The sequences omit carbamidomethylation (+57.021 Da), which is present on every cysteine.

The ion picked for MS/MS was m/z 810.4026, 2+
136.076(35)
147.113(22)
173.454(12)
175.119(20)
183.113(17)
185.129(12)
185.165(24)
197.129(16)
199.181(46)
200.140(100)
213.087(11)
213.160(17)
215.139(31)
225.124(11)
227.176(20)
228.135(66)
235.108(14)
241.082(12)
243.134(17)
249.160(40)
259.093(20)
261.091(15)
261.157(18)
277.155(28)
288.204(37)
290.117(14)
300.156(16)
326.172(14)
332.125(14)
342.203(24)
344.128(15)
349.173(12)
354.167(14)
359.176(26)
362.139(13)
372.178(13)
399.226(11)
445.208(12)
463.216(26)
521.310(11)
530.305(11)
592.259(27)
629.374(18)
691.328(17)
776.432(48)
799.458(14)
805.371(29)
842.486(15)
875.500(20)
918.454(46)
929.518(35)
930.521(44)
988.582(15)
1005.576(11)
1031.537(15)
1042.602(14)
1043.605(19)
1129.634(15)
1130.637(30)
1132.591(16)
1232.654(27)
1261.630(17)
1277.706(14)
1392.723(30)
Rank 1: NLMETILNVENSDK
Conf.: 99%
Theoretical neutral mass: 1618.7872 Da; Explained intensity: 32%; Cleavages seen: 11 of 13; Organism: Fusobacterium nucleatum; Neutral mass: 1618.791 Da
Peaks accounted for:
y1+	147.113
a2+	200.140
b2+	228.135
internal MET-H2O	344.128
y3+	349.173
b3+	359.176
internal MET	362.139
y4-H2O+	445.208
y4+	463.216
y5+	592.259
y6+	691.328
y7+	805.371
y8+	918.454
y9+	1031.537
y10+	1132.591
y11+	1261.630
Likely also present: IIDFSLSNVVNAGIR, charge 2, m/z 809.45; its peaks: y1+ 175.119, b2+ 227.176, y2+ 288.204, b3+ 342.203, y5+ 530.305, y6+ 629.374, y8+ 842.486, y9+ 929.518, y10+ 1042.602, y11+ 1129.634

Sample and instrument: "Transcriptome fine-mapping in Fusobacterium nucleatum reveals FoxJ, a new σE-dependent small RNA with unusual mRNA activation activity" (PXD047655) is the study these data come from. The sample analysed here came from Fusobacterium nucleatum subsp. nucleatum ATCC 23726. Conditions of this sample: strain: ATCC 23726; material: cells; genome: NZ_CP028109.1. Peptides were generated by digestion with trypsin. MS instrument: Orbitrap Fusion | fragmentation: HCD.